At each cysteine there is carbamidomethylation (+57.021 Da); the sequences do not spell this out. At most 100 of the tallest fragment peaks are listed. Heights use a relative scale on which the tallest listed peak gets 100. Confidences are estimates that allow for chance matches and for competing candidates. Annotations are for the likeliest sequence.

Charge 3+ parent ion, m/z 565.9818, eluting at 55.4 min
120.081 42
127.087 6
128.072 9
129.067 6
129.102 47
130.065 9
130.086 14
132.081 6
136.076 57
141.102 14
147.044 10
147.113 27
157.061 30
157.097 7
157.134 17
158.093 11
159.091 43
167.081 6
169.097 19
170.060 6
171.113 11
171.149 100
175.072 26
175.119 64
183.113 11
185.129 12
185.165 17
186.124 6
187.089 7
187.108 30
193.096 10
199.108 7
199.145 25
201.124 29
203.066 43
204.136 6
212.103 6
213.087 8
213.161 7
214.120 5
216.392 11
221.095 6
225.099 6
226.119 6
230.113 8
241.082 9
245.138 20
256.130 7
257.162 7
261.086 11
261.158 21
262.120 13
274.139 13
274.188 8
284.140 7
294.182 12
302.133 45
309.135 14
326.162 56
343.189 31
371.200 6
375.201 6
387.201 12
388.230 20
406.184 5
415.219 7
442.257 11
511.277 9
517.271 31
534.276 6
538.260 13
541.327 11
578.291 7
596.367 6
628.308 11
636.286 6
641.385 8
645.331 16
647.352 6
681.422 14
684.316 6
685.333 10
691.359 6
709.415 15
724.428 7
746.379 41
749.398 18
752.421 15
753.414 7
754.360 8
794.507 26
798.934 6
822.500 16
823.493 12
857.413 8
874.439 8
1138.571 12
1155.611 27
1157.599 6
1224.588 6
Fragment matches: 158.093 y1-NH3; 159.091 imm. W; 171.149 a2; 175.119 y1; 199.145 b2; 257.162 y2-NH3; 274.188 y2; 371.200 y3-NH3; 388.230 y3; 442.257 int(VWR); 511.277 int(WRPA); 517.271 y4; 541.327 b4; 628.308 y5-NH3; 645.331 y5; 647.352 y11-H2O^2; 681.422 a6; 709.415 b6; 746.379 y6; 749.398 y12^2; 794.507 a7; 798.934 y13^2; 822.500 b7; 857.413 y7-NH3; 874.439 y7; 1155.611 y10
Leading candidate: VVWRPALQTQENVR [very high]
Modified residues: none
Elemental formula: C75H122N24O21
Error: +1.1 ppm
Matched intensity: 35%
Cleavages seen: 11 of 13
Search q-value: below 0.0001
Protein: Small ribosomal subunit biogenesis GTPase RsgA (rsgA, B4F1Z6)
Protein positions: 81-94
Taxon: Proteus mirabilis
Neutral mass: 1694.924 Da

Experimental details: Organisms in this study: Candida albicans and Proteus mirabilis HI4320. Pellets were bead-beaten in SDS lysis buffer; supernatants were concentrated on C4 SPE. Proteins were reduced, alkylated, acetone-precipitated and digested with trypsin/LysC. Nano-LC on a 50 cm C18 column, positive ESI, Q Exactive HF data-dependent Top15 HCD, label-free. The sample: strain: HI4320; medium: KBM cell culture medium; treatment: none (unconditioned medium); time: 5 h. Proteolysis: trypsin. Acquired on Q Exactive HF.